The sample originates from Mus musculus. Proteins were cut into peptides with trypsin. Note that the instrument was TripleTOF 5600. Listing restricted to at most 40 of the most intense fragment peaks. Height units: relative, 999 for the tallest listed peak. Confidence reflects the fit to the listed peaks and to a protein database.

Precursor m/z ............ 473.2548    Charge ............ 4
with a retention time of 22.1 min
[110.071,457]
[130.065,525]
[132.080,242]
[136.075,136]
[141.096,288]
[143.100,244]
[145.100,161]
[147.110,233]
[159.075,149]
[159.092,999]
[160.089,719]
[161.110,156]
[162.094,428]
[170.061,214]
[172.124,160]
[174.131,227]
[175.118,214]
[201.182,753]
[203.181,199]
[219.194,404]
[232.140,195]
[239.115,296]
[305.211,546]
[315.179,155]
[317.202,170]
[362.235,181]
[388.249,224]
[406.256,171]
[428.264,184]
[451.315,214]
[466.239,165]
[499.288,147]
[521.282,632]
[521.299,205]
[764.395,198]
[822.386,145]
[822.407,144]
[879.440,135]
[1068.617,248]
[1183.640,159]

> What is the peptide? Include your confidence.
1. [iTRAQ8plex]-TDWDAGFK[iTRAQ8plex]EGR [near certain]

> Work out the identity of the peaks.
y1	175.118
y2	232.140
y6^2	499.288
y7	1068.617
y8	1183.640
b1	406.256
b2	521.282
b4	822.386
imm W	159.092
whole tag	305.211

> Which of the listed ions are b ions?
b1, b2 and b4.

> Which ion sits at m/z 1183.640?
Peak m/z 1183.640 -> y8: the last 8 residues (DAGFKEGR), charge 1+.

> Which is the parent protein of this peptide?
Nuclear cap-binding protein subunit 2 (Ncbp2, Q9CQ49), residues 113 to 123.

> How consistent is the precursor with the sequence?
The theoretical value, m/z 473.2546, yields a relative error of +0.4 ppm.